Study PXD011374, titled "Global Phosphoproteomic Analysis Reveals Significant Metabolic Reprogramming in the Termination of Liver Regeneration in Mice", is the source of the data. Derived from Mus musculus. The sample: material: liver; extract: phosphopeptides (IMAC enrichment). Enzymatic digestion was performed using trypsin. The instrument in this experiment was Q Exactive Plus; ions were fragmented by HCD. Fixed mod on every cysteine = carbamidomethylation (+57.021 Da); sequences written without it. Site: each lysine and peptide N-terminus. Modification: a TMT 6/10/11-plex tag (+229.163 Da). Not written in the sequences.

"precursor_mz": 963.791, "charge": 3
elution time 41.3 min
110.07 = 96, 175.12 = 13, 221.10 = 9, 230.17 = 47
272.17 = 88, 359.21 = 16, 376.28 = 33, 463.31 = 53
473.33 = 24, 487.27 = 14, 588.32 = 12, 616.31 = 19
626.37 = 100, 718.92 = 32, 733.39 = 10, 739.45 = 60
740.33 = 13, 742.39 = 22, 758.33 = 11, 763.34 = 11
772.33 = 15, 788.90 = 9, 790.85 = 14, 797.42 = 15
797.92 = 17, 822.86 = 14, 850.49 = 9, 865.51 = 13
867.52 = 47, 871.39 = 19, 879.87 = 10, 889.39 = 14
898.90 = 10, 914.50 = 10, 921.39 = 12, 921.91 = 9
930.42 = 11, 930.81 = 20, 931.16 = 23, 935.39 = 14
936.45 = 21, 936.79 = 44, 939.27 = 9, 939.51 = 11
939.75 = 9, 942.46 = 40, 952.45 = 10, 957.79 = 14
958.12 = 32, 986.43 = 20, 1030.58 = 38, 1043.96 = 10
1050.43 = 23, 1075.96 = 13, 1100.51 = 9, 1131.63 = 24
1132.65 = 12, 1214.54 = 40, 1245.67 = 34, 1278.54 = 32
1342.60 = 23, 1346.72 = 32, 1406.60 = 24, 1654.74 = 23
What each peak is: 376.28 [y1 +K], 463.31 [y2 +S], 626.37 [y3 +Y], 739.45 [y4 +I], 867.52 [y5 +Q], 1030.58 [y6 +Y], 1131.63 [y7 +T], 1245.67 [y8 +N], 1346.72 [y9 +T], 742.39 [y10++ +H], 359.21 [b1 +E], 487.27 [b2 +Q], 616.31 [b3 +E], 763.34 [b4 +M(+15.99)], 1050.43 [b7 +GDD], 1278.54 [b9 +LD], 1406.60 [b10 +Q], 772.33 [b11++ +H], 822.86 [b12++ +T], 879.87 [b13++ +N], 1075.96 [b16++ +TYQ], 850.49 [y5-NH3], 733.39 [y10-H2O++], 797.42 [y11-H2O++], 986.43 [b7-CH4SO], 1214.54 [b9-CH4SO], 1342.60 [b10-CH4SO], 921.39 [b14-H2O++], 588.32 [a3], 942.46 [precursor-CH4SO+++], 957.79 [precursor-H2O+++], 958.12 [precursor-NH3+++], 110.07 [H immonium], 230.17 [intact tag], 797.92 [y11-H2O++ iso1]
Sequence: EQEM(+15.99)GDDLDQHTNTYQIYSK (almost certain, 99%)
Modifications: oxidation on M4; Chemical formula: C117[13C]8H191N29[15N]2O45S; Theoretical neutral mass: 2888.3540 Da; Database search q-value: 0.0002; Protein match: Glycine N-acyltransferase-like protein (Gm4952, Q5FW57); Organism: Mus musculus; Order not fixed by the main ion series: G5-D7, L8-D9